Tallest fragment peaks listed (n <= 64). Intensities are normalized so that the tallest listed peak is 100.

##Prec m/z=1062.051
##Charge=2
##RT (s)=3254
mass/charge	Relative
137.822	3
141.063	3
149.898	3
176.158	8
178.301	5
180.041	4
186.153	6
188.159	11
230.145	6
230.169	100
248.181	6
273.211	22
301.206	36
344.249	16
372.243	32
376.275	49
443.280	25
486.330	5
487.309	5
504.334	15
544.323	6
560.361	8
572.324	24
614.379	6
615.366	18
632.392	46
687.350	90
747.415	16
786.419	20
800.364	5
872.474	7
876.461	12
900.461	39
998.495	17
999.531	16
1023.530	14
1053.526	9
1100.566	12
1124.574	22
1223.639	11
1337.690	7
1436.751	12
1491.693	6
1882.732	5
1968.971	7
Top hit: [TMT6plex]-AAAEDVNVTFEDQQK[TMT6plex]
Assignment confidence: 99%
Other contenders: n/a
Molecular formula: C86[13C]8H149N21[15N]2O32
Matched intensity: 84%
Precursor neutral mass: 2122.087 Da
Order taken from the database: none
Peak labels:
376.275 → y(1)
504.334 → y(2)
632.392 → y(3)
747.415 → y(4)
876.461 → y(5)
1023.530 → y(6)
1124.574 → y(7)
1223.639 → y(8)
1337.690 → y(9)
1436.751 → y(10)
301.206 → b(1)
372.243 → b(2)
443.280 → b(3)
572.324 → b(4)
687.350 → b(5)
786.419 → b(6)
900.461 → b(7)
999.531 → b(8)
1100.566 → b(9)
487.309 → y(2)-NH3
614.379 → y(3)-H2O
615.366 → y(3)-NH3
273.211 → a(1)
344.249 → a(2)
230.169 → tag ion

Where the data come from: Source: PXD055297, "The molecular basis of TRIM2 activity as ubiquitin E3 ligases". Species in the dataset: Homo sapiens and Mus musculus. The sample: method: TMT isobaric labelling, high pH reversed-phase fractionation, nanoLC-MS/MS DDA; fraction: fraction 7. Proteolysis: trypsin. Precursor fragmentation: HCD.